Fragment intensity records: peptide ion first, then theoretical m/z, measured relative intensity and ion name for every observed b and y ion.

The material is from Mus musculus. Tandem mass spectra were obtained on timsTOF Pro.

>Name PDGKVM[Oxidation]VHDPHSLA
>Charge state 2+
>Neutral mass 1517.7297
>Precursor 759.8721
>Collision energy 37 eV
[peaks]
398.203:414 (b4)
427.230:707 (y4)
497.272:202 (b5)
524.283:1000 (y5)
639.310:444 (y6)
644.307:687 (b6)
743.376:455 (b7)
776.369:667 (y7)
875.437:465 (y8)
880.435:101 (b8)
995.461:869 (b9)
1022.472:586 (y9)
1092.514:404 (b10)

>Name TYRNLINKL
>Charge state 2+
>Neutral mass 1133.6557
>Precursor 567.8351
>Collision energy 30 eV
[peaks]
374.240:401 (y3)
421.219:181 (b3)
487.324:179 (y4)
535.262:136 (b4)
600.408:116 (y5)
648.346:583 (b5)
714.451:145 (y6)
761.430:1000 (b6)
870.552:118 (y7)
875.473:927 (b7)
1003.568:91 (b8)
1033.615:20 (y8)

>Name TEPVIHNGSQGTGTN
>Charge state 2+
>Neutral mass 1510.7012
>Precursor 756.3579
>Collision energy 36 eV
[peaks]
328.150:862 (b3)
392.178:310 (y4)
427.219:236 (b4)
449.199:1000 (y5)
540.303:759 (b5)
577.258:339 (y6)
664.290:391 (y7)
677.362:569 (b6)
721.311:362 (y8)
791.405:368 (b7)
835.354:247 (y9)
848.426:678 (b8)
935.458:328 (b9)
972.413:512 (y10)
1063.517:546 (b10)
1085.497:287 (y11)

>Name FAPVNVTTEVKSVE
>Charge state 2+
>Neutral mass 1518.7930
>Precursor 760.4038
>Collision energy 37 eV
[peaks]
316.166:542 (b3)
415.234:729 (b4)
462.256:792 (y4)
529.277:552 (b5)
561.324:1000 (y5)
628.345:552 (b6)
690.367:219 (y6)
791.415:396 (y7)
892.462:906 (y8)
991.531:562 (y9)
1058.552:688 (b10)

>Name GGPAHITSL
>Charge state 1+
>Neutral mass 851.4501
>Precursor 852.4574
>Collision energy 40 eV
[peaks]
420.199:737 (b5)
533.283:937 (b6)
570.325:989 (y5)
634.331:1000 (b7)
721.363:579 (b8)
738.414:326 (y7)
795.436:516 (y8)

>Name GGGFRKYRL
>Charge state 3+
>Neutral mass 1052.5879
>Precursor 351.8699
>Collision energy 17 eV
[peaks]
368.235:29 (y5(2+))
441.769:302 (y6(2+))
451.266:213 (y3)
461.754:235 (b8(2+))
470.280:1000 (y7(2+))
475.241:165 (b5)
498.791:641 (y8(2+))
579.361:136 (y4)

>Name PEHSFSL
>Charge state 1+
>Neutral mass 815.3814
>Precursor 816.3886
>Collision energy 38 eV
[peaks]
364.162:776 (b3)
451.194:1000 (b4)
590.293:691 (y5)
598.262:785 (b5)
685.294:878 (b6)
719.336:374 (y6)

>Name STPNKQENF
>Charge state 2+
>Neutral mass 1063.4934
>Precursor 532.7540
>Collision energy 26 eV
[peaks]
400.183:114 (b4)
409.172:58 (y3)
528.278:99 (b5)
537.230:146 (y4)
656.336:161 (b6)
665.325:319 (y5)
779.368:181 (y6)
785.379:251 (b7)
876.421:1000 (y7)
899.422:132 (b8)

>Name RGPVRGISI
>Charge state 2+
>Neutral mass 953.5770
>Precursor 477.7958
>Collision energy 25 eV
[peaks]
311.183:178 (b3)
332.218:166 (y3)
389.239:162 (y4)
410.251:834 (b4)
545.341:83 (y5)
566.352:87 (b5)
623.374:315 (b6)
644.409:212 (y6)
736.458:91 (b7)
741.462:535 (y7)
798.483:1000 (y8)
823.490:104 (b8)

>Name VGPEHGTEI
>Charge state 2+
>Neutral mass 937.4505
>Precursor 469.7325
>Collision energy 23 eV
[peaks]
362.192:514 (y3)
520.251:387 (b5)
556.273:234 (y5)
577.273:252 (b6)
678.321:847 (b7)
782.368:991 (y7)
807.363:1000 (b8)
839.389:991 (y8)

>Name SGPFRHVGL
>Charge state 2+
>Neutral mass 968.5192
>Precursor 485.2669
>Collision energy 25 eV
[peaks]
425.251:391 (y4)
545.283:450 (b5)
581.352:351 (y5)
682.342:1000 (b6)
728.420:404 (y6)
781.410:298 (b7)
825.473:801 (y7)
838.432:384 (b8)
882.494:159 (y8)

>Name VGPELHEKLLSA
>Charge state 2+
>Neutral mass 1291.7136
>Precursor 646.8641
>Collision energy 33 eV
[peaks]
383.193:456 (b4)
496.277:320 (b5)
531.350:789 (y5)
633.336:292 (b6)
660.393:1000 (y6)
762.378:340 (b7)
797.452:837 (y7)
890.473:435 (b8)
910.536:68 (y8)
1003.557:558 (b9)
1039.578:265 (y9)